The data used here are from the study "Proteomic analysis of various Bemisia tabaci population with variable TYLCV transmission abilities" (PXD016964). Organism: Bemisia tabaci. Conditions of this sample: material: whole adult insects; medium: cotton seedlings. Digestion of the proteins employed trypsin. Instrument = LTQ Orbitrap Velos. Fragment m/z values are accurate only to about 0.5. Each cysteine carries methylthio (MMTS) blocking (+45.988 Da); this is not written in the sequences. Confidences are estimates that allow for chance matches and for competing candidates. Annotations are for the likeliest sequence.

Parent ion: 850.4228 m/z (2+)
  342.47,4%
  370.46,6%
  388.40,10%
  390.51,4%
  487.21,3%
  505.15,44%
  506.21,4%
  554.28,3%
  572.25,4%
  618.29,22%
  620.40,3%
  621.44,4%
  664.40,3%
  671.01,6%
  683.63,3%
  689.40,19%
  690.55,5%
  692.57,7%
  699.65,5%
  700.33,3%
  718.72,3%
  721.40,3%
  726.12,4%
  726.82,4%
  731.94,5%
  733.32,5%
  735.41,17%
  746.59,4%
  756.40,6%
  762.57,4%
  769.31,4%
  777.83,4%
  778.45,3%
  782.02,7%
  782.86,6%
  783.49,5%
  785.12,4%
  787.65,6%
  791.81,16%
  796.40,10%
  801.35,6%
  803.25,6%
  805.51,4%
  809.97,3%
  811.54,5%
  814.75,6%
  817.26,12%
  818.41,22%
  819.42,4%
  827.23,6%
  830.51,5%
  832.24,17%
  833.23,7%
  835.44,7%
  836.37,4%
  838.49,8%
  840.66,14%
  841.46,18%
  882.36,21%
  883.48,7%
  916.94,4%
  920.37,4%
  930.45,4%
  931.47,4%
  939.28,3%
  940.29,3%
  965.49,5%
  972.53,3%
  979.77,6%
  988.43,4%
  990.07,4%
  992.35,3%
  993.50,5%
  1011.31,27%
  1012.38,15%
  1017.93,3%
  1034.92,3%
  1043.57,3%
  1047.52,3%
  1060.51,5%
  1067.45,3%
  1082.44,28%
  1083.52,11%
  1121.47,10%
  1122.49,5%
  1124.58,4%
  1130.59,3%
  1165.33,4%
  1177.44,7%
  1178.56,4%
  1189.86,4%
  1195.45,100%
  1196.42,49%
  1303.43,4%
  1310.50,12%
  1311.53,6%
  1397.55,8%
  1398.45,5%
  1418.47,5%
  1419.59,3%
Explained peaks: 505.15 y6+ | 618.29 y7+ | 689.40 y8+ | 818.41 y9+ | 931.47 y10+ | 1060.51 y11+ | 769.31 b7+ | 882.36 b8+ | 1011.31 b9+ | 1082.44 b10+ | 1195.45 b11+ | 1310.50 b12+ | 1397.55 b13+ | 791.81 b16++ | 487.21 y6-H2O+ | 993.50 b9-H2O+ | 1177.44 b11-H2O+ | 841.46 precursor-H2O++ | 506.21 y6+ M+1 | 690.55 y8+ M+1 | 819.42 y9+ M+1 | 883.48 b8+ M+1 | 1012.38 b9+ M+1 | 1083.52 b10+ M+1 | 1196.42 b11+ M+1 | 1311.53 b12+ M+1 | 1398.45 b13+ M+1
Peptide: APIDDKEIEAIN(deam)SGGAV, 99%
Modifications: deamidation on N12
Chemical formula: C72H118N18O29
Calculated mass: 1698.8312 Da
Mass error: -0.1 ppm
Backbone bonds with an ion: 9 of 16
Taxon: Bemisia tabaci
Measured neutral mass: 1698.831 Da